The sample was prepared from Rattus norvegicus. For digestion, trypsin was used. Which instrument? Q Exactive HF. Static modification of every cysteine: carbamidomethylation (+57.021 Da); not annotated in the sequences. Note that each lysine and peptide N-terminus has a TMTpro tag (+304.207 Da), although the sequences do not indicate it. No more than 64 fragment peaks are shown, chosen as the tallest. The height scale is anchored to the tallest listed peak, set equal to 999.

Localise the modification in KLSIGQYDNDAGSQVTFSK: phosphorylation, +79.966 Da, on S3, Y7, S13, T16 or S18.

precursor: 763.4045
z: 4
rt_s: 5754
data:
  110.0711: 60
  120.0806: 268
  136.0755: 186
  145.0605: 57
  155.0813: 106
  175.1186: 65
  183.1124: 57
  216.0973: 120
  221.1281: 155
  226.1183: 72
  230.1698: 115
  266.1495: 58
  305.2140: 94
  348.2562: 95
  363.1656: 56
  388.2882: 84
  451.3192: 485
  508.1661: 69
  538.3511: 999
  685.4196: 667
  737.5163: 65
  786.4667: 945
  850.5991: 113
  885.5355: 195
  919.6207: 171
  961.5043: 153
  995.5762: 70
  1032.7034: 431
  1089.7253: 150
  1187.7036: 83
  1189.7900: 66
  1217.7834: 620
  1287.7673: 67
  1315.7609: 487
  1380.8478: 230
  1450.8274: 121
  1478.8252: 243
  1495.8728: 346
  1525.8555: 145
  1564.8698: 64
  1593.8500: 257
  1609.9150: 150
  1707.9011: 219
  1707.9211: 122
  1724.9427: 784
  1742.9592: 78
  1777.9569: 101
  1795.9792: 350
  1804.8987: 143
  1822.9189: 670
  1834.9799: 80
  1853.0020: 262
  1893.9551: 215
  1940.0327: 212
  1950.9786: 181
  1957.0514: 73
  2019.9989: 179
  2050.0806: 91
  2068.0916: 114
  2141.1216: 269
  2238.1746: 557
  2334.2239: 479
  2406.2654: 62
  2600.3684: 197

KLS[Phospho]IGQYDNDAGSQVTFSK, modified at S3. The assignment to S3 agrees with b5 at 1187.7036 and b6 at 1315.7609, while the assignment to Y7 does not. Ion evidence (b6 at 1315.7609, b8 at 1593.8500 and b10 at 1822.9189) fits S3, not S13. Evidence: y4 at 786.4667, b6 at 1315.7609 and b10 at 1822.9189. Fits S3. Does not fit T16.

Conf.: firm, 99%
Ion assignments: [(120.0806, "Imm-F"), (136.0755, "Imm-Y"), (145.0605, "internal GS"), (216.0973, "internal SQ"), (305.2140, "cleaved tag"), (451.3192, "y1"), (508.1661, "internal YDND"), (538.3511, "y2"), (685.4196, "y3"), (737.5163, "b1"), (786.4667, "y4"), (850.5991, "b2"), (885.5355, "y5"), (919.6207, "b3-H3PO4"), (995.5762, "y6-H2O"), (1032.7034, "b4-H3PO4"), (1089.7253, "b5-H3PO4"), (1187.7036, "b5"), (1217.7834, "b6-H3PO4"), (1287.7673, "a6"), (1315.7609, "b6"), (1380.8478, "b7-H3PO4"), (1450.8274, "a7"), (1478.8252, "b7"), (1495.8728, "b8-H3PO4"), (1593.8500, "b8"), (1609.9150, "b9-H3PO4"), (1707.9011, "b9"), (1724.9427, "b10-H3PO4"), (1795.9792, "b11-H3PO4"), (1804.8987, "b10-H2O"), (1822.9189, "b10"), (1853.0020, "b12-H3PO4"), (1893.9551, "b11"), (1940.0327, "b13-H3PO4"), (1950.9786, "b12"), (2019.9989, "b13-H2O"), (2068.0916, "b14-H3PO4")]